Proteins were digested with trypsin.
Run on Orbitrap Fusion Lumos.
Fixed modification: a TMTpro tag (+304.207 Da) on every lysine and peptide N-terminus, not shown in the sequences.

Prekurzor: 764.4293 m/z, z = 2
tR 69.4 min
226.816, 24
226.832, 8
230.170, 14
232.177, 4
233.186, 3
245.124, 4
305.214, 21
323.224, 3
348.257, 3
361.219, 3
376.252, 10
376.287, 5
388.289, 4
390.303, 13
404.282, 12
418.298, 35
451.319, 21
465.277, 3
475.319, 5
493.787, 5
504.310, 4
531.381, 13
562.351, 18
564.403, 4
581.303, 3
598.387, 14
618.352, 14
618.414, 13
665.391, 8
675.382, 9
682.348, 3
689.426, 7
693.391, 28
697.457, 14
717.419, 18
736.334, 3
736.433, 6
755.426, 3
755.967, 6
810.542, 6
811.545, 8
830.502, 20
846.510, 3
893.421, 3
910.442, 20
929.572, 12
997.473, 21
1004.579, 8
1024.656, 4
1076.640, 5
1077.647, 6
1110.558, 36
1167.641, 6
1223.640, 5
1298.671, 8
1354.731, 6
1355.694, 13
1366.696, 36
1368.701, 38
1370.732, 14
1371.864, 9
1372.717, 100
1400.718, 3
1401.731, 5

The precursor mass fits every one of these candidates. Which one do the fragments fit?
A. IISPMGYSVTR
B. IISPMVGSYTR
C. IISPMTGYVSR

Choose C, IISPMTGYVSR.

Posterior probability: 99%
Identified fragments: 1110.558 = y10, 418.298 = b1, 997.473 = y9, 305.214 = intact tag, 910.442 = y8, 697.457 = b4-H2O, 390.303 = a1, 618.414 = b3, 531.381 = b2, 1004.579 = b7, 1167.641 = b8, 245.124 = y2-NH3, 755.426 = precursor-H2O^2+, 682.348 = y6, 846.510 = b5, 361.219 = y3, 893.421 = y8-NH3, 581.303 = y5
Likely interfering peptide: AQNVIVFK (2+), giving 451.319 = y1, 504.310 = b2, 598.387 = y2, 618.352 = b3, 717.419 = b4, 810.542 = y4, 830.502 = b5, 929.572 = b6, 1076.640 = b7